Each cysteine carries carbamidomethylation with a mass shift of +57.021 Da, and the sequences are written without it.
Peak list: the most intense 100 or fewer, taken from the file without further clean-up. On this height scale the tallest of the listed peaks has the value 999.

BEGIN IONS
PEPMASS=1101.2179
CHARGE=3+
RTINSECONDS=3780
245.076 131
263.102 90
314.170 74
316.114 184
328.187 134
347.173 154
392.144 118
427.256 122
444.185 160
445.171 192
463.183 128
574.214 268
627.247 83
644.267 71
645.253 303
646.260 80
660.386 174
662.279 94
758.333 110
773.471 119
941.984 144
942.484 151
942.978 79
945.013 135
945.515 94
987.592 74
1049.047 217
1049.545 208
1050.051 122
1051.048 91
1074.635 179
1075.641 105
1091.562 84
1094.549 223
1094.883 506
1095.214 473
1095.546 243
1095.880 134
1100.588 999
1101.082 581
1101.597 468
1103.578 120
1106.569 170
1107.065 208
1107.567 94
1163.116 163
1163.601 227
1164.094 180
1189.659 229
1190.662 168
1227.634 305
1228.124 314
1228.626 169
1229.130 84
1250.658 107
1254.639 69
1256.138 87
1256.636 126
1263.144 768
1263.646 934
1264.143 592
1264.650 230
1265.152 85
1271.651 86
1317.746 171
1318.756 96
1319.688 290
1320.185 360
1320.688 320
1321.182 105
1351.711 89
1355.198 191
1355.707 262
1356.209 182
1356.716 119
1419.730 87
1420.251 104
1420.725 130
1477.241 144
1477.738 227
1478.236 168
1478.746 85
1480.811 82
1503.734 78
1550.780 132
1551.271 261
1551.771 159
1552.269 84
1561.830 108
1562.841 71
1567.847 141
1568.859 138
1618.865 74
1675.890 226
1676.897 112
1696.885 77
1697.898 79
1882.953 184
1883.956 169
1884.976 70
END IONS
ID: QAFDEAISELDSLGEESYKDSTLIMQLLR (confidence 90%)
Chemical formula: C143H229N35O52S | Intensity explained: 24% | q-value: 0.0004 | Measured neutral mass: 3300.632 Da
Matched peaks:
y5: 660.386
y6: 773.471
y8: 987.592
y9: 1074.635
y10: 1189.659
y11: 1317.746
y12: 1480.811
y13: 1567.847
y14: 1696.885
y16: 1882.953
y16^2: 941.984
y25^2: 1420.725
b3: 347.173
b6: 662.279
b4-H2O: 444.185
b4-NH3: 445.171
b5-NH3: 574.214
b6-H2O: 644.267
b6-NH3: 645.253
b7-NH3: 758.333
int. EAI: 314.170
int. DEA: 316.114
int. FDE: 392.144
int. AFDE: 463.183
b6-NH3 13C: 646.260
y16^2 13C: 942.484
y16^2 13C2: 942.978
y9 13C: 1075.641
y10 13C: 1190.662
y11 13C: 1318.756
y13 13C: 1568.859
y14 13C: 1697.898
y16 13C: 1883.956

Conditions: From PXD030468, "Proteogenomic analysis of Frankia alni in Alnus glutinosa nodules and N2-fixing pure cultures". The sample: organism: Frankia alni; strain: ACN14a. Protease used: trypsin. Acquisition was done on Q Exactive HF.